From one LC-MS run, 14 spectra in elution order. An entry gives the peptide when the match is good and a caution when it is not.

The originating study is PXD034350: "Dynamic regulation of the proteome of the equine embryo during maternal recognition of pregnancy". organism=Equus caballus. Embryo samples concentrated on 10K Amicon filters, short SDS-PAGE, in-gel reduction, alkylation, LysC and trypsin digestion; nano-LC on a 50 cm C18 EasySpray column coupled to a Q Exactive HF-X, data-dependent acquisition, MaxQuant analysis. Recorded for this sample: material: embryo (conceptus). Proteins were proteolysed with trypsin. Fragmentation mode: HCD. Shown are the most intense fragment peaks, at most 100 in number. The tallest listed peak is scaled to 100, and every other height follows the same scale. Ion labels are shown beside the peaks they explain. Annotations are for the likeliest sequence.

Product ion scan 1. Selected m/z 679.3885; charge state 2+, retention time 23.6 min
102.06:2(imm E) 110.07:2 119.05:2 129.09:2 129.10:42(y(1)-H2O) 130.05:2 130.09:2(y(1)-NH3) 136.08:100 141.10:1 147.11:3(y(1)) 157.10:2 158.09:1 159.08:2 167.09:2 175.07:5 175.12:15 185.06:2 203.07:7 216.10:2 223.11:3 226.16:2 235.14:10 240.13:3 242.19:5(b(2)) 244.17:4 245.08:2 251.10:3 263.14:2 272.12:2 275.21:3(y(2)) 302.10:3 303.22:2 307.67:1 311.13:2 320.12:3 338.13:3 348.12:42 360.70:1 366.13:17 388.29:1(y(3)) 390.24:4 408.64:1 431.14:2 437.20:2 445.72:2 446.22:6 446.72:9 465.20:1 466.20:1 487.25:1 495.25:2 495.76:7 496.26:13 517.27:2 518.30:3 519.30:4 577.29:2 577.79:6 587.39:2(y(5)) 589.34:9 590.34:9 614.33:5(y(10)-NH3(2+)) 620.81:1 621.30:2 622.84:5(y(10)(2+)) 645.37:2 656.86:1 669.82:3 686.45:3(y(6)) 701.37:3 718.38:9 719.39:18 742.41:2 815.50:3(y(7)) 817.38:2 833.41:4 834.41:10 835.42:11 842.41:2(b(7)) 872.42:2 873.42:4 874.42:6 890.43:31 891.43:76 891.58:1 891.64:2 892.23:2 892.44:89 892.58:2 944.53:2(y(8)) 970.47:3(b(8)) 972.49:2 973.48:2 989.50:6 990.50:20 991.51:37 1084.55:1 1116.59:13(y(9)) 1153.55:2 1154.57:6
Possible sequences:
1. LKD(+57.02)EEVAQLKK - less likely, 35%

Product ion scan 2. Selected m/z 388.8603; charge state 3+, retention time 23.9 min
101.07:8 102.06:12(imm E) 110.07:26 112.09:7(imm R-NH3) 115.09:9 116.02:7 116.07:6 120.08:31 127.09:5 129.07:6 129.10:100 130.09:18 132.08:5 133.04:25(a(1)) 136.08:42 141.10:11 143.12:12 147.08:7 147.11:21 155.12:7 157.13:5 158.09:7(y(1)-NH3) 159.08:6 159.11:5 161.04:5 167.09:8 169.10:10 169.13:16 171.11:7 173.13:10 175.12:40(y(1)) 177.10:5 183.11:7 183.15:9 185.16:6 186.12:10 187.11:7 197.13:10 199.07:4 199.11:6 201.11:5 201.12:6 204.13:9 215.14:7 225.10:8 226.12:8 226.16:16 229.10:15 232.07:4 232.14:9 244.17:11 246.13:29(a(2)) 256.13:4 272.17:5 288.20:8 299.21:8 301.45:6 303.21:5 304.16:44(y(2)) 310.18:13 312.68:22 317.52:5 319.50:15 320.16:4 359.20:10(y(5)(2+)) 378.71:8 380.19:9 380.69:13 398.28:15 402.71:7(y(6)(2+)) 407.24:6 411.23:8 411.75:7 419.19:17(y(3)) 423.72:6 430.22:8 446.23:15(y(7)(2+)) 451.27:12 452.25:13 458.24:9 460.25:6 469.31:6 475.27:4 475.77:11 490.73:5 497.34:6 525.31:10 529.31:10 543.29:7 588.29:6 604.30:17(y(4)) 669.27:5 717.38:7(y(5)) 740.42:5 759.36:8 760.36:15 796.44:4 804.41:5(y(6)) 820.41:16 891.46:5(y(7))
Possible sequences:
1. C(+57.02)LSSLK(+57.02)DER - more likely than not, 70%

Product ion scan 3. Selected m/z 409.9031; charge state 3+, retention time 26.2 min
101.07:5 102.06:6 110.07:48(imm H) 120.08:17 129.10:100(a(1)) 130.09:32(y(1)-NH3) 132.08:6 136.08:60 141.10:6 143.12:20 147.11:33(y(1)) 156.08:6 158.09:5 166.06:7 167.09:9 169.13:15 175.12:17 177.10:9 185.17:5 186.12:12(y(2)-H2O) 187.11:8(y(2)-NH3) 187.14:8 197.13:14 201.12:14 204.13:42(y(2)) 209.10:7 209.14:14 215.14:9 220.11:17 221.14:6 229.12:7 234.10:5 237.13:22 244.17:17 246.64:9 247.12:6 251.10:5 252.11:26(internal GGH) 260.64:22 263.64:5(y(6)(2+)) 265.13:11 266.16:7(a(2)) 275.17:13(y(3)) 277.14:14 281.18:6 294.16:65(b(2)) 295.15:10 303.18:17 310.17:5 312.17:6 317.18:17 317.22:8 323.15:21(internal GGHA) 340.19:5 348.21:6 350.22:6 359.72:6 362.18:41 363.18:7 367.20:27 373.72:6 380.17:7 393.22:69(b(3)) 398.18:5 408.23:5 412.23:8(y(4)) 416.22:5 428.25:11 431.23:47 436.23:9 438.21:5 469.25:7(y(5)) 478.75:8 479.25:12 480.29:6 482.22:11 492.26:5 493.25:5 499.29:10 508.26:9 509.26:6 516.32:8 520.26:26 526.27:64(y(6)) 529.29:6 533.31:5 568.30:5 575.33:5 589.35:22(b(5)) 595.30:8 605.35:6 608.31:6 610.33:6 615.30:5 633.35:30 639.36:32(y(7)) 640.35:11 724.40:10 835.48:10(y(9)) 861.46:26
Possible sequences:
1. (+57.02)-VHVPVIGGHAGK - about even, 40%
2. VH(+57.02)VPVIGGHAGK - less likely, 30%

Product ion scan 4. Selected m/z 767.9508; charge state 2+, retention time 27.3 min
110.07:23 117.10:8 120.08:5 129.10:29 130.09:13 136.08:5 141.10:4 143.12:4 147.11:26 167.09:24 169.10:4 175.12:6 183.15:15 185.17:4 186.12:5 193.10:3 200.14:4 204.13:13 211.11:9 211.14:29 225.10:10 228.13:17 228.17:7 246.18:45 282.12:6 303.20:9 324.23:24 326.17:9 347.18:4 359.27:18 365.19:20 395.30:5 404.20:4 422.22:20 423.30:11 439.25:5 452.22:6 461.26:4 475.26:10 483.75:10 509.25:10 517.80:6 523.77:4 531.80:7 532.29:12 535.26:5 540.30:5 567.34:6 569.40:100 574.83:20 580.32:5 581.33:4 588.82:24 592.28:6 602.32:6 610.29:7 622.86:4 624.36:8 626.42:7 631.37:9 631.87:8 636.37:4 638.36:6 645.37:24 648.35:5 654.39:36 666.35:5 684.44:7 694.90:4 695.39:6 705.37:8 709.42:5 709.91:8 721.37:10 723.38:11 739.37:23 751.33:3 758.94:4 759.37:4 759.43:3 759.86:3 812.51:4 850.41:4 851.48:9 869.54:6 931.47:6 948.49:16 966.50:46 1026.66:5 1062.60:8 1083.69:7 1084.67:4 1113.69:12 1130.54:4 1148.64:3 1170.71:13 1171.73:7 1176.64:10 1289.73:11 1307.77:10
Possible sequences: no reliable match

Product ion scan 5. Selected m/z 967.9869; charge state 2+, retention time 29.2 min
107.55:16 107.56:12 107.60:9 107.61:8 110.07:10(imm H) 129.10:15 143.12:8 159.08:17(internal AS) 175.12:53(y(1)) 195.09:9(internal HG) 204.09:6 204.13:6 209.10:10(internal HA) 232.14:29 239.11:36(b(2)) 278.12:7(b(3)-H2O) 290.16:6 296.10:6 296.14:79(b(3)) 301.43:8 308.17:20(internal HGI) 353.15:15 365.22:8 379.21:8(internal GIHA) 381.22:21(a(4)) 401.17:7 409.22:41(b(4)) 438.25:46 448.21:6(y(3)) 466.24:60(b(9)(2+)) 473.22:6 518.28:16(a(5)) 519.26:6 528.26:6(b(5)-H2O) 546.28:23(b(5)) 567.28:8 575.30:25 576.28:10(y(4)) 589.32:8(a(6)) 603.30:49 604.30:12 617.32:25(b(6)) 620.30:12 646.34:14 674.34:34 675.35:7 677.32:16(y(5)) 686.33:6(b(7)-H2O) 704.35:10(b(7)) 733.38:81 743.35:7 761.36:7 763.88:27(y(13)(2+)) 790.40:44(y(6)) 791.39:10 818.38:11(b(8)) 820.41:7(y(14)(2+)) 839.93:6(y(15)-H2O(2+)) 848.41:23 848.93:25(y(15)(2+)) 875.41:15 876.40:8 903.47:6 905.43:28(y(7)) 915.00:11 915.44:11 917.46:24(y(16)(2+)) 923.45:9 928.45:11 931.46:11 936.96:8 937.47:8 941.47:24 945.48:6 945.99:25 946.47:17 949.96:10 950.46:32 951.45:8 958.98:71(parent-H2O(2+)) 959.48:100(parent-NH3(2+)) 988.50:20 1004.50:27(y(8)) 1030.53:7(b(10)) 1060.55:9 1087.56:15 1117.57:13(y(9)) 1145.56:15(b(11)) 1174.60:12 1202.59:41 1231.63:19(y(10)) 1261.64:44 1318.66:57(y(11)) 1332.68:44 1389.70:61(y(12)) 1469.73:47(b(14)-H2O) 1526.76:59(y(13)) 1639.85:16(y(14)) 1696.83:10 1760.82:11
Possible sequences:
1. THGIHASNIVDLTQTD(+57.02)R - more likely than not, 65%
2. THGIHASNIVD(+57.02)LTQTDR - less likely, 5%

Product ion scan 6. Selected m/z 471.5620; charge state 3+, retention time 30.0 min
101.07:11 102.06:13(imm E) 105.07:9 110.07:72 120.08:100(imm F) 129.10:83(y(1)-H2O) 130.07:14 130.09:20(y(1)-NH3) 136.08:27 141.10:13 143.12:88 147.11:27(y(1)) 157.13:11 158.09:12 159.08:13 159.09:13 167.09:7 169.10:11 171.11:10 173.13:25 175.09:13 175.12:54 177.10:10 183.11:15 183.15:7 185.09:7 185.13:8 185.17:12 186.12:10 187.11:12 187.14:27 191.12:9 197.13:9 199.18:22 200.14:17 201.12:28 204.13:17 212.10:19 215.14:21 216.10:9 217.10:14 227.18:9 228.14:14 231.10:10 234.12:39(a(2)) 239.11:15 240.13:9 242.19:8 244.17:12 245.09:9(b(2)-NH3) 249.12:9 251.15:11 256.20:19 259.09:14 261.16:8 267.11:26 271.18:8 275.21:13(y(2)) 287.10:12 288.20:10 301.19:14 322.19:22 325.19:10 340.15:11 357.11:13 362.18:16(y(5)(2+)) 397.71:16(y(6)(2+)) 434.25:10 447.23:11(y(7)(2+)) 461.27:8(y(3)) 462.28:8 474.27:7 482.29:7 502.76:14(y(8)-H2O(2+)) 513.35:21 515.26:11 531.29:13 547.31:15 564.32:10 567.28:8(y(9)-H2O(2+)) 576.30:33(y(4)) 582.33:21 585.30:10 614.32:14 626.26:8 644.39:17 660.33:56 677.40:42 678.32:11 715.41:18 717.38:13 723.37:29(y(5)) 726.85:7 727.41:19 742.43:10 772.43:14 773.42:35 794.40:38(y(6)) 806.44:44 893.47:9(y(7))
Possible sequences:
1. NFEEVAFDE(+57.02)KK - more likely than not, 65%
2. NFEEVAFD(+57.02)EKK - less likely, 5%

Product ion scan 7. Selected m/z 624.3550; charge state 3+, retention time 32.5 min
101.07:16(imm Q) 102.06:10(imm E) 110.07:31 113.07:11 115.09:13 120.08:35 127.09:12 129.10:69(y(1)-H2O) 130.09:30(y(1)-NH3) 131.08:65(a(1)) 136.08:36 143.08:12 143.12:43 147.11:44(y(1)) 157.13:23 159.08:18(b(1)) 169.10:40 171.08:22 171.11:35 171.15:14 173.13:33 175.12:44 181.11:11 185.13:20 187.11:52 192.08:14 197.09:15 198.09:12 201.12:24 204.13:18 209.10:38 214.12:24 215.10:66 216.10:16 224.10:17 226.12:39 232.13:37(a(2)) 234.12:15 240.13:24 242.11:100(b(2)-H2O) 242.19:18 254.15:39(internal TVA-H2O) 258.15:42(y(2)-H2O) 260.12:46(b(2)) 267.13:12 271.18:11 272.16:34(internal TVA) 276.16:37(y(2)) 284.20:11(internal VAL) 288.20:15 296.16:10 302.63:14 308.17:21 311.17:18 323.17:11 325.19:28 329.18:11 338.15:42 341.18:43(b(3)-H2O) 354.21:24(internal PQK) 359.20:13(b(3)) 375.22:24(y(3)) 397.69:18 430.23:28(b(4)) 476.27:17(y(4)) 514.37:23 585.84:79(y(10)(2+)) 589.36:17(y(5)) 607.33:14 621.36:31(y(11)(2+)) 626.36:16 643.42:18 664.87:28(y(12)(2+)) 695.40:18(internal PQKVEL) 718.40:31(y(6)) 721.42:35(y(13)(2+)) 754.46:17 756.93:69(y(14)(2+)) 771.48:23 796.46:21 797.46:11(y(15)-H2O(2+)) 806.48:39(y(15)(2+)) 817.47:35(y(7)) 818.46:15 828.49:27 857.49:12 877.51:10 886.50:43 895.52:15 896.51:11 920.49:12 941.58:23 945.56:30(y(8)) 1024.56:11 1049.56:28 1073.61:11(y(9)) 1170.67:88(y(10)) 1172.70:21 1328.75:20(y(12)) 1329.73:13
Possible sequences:
1. (+57.02)-TTVALSAPQKVELTVEK - highly likely, 90%
Calculated monoisotopic mass: 1870.0411 Da
Backbone bonds with an ion: 16 of 16
Organism: Equus caballus

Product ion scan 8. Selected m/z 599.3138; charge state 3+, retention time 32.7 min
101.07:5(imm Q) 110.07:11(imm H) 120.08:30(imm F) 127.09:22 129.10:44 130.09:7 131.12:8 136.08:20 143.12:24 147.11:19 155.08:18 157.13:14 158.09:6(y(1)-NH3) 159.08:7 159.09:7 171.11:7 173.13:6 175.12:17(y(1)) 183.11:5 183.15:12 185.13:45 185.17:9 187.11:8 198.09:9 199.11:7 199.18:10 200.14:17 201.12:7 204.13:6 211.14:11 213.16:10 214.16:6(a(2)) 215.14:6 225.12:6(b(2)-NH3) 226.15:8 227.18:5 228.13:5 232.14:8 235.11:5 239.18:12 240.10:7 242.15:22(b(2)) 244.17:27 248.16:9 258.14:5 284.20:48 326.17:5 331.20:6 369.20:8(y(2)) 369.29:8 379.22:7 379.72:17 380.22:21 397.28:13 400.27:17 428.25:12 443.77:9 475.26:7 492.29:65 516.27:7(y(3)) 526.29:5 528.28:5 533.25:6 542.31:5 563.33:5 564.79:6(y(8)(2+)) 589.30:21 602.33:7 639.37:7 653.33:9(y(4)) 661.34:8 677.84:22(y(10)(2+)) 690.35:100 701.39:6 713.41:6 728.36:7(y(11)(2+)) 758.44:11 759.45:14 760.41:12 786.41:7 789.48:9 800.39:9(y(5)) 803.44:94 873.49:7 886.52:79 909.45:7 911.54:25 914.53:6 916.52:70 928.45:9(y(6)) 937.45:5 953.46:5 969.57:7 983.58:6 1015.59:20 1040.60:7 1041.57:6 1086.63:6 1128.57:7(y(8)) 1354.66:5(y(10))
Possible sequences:
1. IQVTPESLQFHFH(+57.02)R - about even, 40%

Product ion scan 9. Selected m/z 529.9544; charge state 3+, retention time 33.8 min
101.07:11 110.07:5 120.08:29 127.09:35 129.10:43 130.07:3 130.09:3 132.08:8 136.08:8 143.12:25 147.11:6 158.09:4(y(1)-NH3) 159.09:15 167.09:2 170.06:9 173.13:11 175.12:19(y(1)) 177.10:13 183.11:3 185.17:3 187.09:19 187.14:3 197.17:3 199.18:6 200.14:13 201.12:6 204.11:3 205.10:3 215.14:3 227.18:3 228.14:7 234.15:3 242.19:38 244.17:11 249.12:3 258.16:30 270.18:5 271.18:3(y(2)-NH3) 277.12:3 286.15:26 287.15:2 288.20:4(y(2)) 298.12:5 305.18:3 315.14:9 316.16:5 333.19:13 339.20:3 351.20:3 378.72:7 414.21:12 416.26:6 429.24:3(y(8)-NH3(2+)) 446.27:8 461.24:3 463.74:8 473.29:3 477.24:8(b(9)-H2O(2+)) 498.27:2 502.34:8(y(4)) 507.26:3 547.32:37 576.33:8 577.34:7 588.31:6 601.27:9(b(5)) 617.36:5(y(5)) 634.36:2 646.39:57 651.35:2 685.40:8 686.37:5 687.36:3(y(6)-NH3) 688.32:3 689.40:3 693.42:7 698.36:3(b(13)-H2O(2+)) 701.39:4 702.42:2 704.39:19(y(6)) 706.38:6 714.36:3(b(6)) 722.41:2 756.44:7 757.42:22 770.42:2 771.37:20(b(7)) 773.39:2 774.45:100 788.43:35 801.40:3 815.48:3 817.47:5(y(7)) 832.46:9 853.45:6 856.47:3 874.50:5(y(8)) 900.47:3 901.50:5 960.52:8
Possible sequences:
1. SNRD(+57.02)ALGISDTLIR - less likely, 25%
2. (+57.02)-SNRDALGISDTLIR - less likely, 10%

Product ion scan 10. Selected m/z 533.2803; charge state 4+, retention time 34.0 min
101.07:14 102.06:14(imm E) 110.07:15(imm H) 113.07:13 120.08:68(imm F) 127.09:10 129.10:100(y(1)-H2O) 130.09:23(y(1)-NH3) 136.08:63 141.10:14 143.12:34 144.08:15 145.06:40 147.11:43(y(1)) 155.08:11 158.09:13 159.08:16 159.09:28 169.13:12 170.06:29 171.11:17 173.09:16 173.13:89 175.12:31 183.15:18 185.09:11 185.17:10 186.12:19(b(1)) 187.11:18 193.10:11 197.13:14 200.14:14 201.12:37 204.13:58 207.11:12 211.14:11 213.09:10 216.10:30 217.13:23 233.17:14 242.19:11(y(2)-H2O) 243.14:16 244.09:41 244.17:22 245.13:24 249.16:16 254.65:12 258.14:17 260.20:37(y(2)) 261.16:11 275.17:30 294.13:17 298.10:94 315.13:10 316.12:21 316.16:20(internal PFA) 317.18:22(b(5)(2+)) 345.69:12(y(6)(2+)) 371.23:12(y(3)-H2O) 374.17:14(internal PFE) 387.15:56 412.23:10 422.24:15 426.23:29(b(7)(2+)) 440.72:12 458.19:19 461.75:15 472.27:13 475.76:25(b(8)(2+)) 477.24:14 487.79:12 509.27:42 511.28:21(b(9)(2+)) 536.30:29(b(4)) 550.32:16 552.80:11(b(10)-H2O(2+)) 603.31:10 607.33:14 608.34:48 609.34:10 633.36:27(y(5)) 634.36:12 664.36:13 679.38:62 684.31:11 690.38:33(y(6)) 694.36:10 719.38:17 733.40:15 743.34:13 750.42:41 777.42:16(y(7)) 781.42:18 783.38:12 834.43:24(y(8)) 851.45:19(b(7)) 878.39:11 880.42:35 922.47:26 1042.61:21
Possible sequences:
1. (+57.02)-KHNVPFAVATSSGSGPFELK - about even, 45%
2. KH(+57.02)NVPFAVATSSGSGPFELK - less likely, 15%
3. K(+57.02)HNVPFAVATSSGSGPFELK - less likely, 10%

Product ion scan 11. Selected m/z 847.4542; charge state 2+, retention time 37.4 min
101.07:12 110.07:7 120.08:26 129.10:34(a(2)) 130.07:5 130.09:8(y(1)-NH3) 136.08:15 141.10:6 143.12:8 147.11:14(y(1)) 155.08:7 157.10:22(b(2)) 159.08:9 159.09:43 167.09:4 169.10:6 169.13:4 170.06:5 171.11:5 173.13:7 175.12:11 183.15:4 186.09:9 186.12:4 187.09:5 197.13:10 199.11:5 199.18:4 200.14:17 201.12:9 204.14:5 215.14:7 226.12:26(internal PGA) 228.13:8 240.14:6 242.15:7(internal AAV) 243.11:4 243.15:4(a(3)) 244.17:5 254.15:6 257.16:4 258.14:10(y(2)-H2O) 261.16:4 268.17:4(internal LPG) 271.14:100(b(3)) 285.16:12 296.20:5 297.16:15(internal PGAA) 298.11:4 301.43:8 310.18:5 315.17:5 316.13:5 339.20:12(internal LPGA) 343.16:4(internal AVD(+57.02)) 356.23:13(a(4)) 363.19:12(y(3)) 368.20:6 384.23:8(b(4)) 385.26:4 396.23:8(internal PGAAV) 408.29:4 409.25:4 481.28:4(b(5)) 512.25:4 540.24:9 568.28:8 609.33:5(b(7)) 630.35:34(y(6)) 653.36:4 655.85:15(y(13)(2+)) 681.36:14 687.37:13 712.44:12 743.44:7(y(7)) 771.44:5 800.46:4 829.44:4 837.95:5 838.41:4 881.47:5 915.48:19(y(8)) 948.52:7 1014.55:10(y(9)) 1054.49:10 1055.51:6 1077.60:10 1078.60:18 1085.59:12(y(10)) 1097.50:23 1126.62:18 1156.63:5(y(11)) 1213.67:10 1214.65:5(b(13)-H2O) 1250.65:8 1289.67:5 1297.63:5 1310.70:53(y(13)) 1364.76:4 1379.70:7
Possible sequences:
1. GVNLPGAAVD(+57.02)LPAVSEK - less likely, 35%

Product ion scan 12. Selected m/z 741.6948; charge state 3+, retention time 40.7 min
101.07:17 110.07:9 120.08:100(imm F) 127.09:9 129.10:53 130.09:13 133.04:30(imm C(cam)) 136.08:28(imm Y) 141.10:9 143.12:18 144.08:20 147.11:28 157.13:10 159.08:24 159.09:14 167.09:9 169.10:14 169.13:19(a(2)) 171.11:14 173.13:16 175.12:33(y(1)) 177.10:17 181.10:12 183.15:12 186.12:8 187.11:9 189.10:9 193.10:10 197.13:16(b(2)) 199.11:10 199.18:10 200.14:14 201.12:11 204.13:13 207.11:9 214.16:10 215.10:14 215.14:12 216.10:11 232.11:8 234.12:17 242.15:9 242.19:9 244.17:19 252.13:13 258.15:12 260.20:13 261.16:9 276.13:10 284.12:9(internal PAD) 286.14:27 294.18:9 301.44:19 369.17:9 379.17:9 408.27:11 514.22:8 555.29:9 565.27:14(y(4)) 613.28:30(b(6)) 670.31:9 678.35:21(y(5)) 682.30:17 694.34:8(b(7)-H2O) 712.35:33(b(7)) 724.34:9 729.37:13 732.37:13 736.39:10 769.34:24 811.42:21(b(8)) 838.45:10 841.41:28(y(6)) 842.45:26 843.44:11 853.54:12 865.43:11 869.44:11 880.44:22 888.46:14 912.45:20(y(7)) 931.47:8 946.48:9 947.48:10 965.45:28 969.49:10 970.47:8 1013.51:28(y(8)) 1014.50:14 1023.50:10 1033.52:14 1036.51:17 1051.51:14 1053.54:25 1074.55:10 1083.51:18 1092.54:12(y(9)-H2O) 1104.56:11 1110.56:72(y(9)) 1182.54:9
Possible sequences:
1. VPADTEVVC(+57.02)AAPTAYID(+57.02)FAR - more likely than not, 70%

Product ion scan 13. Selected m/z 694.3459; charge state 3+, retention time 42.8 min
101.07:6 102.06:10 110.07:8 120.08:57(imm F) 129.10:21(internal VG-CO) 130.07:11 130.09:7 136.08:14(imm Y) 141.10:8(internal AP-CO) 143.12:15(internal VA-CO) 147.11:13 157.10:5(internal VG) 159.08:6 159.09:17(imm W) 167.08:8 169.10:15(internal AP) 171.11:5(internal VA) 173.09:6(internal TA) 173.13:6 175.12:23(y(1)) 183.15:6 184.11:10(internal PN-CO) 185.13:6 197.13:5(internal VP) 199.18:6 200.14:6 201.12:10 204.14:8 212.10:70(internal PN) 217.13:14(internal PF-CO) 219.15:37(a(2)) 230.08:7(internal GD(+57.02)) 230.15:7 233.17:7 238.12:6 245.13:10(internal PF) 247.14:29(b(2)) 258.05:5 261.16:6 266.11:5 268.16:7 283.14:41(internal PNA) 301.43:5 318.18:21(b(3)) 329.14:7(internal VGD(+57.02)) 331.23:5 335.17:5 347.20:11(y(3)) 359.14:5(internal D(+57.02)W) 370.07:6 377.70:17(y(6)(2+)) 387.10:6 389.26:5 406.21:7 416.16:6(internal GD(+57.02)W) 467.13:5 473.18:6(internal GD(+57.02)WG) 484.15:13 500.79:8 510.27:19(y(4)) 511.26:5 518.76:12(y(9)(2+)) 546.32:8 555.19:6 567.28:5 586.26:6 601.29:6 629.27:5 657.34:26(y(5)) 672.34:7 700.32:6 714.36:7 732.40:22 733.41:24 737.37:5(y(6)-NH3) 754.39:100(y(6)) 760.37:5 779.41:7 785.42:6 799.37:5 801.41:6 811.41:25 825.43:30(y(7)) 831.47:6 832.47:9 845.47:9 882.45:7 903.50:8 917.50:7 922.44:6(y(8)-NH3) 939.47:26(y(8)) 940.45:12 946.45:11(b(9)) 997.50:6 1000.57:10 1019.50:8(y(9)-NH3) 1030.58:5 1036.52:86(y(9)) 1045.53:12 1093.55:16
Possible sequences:
1. FVAVGD(+57.02)WGGVPNAPFYTAR - more likely than not, 65%

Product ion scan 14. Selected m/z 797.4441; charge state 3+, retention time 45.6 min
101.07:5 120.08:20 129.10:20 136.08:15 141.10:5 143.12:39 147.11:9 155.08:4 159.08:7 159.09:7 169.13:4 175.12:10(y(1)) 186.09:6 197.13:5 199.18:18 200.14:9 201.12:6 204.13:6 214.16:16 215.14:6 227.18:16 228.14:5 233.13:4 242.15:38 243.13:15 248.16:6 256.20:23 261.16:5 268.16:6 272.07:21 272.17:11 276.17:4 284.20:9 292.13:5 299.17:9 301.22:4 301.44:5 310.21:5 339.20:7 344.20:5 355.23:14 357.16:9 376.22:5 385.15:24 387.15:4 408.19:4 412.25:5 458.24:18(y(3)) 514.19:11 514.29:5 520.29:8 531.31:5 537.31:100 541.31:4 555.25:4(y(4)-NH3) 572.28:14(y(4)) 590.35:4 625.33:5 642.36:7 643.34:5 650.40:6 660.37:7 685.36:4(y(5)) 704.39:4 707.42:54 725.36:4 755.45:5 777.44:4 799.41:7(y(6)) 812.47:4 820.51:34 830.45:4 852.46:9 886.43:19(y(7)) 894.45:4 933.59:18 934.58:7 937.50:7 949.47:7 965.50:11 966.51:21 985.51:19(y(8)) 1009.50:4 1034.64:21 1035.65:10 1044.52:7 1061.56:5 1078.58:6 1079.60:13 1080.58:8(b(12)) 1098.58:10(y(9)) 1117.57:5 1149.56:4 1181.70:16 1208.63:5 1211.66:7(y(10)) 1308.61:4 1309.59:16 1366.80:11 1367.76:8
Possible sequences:
1. IALPDLAGAGNSVLLVSNLNPE(+57.02)R - about even, 40%